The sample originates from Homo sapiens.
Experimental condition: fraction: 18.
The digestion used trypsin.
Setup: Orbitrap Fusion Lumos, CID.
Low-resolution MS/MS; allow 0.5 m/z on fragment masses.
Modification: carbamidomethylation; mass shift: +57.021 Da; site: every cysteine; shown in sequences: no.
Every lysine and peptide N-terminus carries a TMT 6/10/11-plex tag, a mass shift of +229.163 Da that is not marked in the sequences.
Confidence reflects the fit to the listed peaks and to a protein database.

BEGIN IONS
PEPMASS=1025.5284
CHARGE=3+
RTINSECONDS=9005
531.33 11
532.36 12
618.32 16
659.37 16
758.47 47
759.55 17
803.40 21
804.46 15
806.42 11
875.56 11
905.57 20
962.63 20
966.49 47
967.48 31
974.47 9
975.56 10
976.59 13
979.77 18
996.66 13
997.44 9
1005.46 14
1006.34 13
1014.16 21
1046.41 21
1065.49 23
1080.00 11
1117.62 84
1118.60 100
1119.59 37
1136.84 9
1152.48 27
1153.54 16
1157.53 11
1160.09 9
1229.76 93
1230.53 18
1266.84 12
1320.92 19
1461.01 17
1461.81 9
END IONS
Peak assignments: y4 531.33, y5 618.32, b5 758.47, b5 13C 759.55, y7 803.40, y8 966.49, y8 13C 967.48, y17 2+ 979.77, b16-H2O 2+ 996.66, b16 2+ 1005.46, y9 1065.49, b8 1117.62, b18 2+ 1136.84, y10 1152.48, y10 13C 1153.54, y22 2+ 1266.84
Sequence: LISSQPYVPVEFADFSVYNASLENR (strong)
PTMs: only the fixed ones | Theoretical neutral mass: 3073.5600 Da | Backbone bonds with an ion: 9 of 24 | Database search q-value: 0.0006 | Species: Homo sapiens | Precursor neutral mass: 3073.563 Da | Stretches of unproven order: L1-S3, S4-Q5, P6-V8, P9-F15, N19-A20, L22-R25